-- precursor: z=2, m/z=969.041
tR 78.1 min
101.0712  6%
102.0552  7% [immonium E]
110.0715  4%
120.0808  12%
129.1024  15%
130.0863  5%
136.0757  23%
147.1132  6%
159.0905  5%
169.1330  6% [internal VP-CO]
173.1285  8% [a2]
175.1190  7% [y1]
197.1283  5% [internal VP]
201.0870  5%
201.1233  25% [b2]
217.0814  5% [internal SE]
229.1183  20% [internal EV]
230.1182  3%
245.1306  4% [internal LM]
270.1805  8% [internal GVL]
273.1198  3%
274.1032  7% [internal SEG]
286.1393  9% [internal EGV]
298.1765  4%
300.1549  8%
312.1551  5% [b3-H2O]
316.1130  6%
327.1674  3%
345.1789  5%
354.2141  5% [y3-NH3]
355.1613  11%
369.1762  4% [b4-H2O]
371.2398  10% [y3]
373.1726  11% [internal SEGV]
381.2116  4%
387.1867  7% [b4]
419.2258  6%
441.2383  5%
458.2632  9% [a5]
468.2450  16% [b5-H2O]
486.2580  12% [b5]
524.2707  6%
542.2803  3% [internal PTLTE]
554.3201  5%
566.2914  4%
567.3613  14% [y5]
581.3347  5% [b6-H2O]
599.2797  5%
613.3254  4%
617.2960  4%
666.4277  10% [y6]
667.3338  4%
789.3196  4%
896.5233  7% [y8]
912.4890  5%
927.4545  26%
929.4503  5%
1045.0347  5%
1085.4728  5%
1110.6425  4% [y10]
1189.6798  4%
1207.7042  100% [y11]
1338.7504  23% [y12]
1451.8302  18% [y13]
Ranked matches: {"LSEGVLMPTLTEVPVPVR": "near certain"}
Mods: none
Monoisotopic mass: 1936.0703 Da
Matched intensity: 62%
Bonds covered: 11 of 17
Residues the ladder does not order: L1-S2, E3-G4, T9-L10, T11-E12, P14-V15, P16-V17

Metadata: Sample source (organism): Drosophila melanogaster. Digest: trypsin. The peptide ions were fragmented by HCD; the mass spectrometer was Q Exactive.